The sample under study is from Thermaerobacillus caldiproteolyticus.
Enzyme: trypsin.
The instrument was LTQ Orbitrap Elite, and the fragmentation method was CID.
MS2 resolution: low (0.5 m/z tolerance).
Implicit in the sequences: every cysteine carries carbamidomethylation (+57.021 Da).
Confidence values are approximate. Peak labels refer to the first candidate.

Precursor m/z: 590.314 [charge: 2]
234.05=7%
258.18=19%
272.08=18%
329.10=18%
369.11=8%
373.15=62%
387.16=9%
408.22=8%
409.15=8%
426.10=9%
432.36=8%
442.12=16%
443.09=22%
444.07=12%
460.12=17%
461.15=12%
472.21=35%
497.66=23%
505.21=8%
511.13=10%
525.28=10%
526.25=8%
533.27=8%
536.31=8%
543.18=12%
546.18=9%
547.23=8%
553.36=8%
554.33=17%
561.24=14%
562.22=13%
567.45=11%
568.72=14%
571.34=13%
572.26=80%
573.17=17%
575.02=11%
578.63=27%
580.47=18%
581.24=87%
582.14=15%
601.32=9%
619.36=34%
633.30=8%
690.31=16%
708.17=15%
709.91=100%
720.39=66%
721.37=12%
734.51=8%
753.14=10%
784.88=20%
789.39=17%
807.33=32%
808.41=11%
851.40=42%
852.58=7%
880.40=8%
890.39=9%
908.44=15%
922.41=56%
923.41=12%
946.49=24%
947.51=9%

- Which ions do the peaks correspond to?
  y(2) +PR 272.08
y(3) +T 373.15
y(4) +V 472.21
y(5) +F 619.36
y(6) +T 720.39
y(7) +M 851.40
y(8) +A 922.41
b(3) +TGV 258.18
b(4) +A 329.10
b(5) +M 460.12
b(6) +T 561.24
b(8) +FV 807.33
b(9) +T 908.44
y(5)-H2O 601.32
b(5)-H2O 442.12
b(6)-H2O 543.18
b(7)-H2O 690.31
b(8)-H2O 789.39
b(9)-H2O 890.39
a(9) 880.40
p-H2O++ 581.24
y(6) M+1 721.37
b(8) M+1 808.41
y(7) M+1 852.58
y(8) M+1 923.41

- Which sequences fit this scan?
  TGVAMTFVTPR (99%)

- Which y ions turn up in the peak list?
  y2, y3, y4, y5, y6, y7 and y8.

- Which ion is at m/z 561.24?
  The peak at m/z 561.24 belongs to b(6), i.e. the first 6 residues (TGVAMT), charge 1+.

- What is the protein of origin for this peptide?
  DEAD-box ATP-dependent RNA helicase CshA (cshA, A0A7W0BZT1), residues 337 to 347.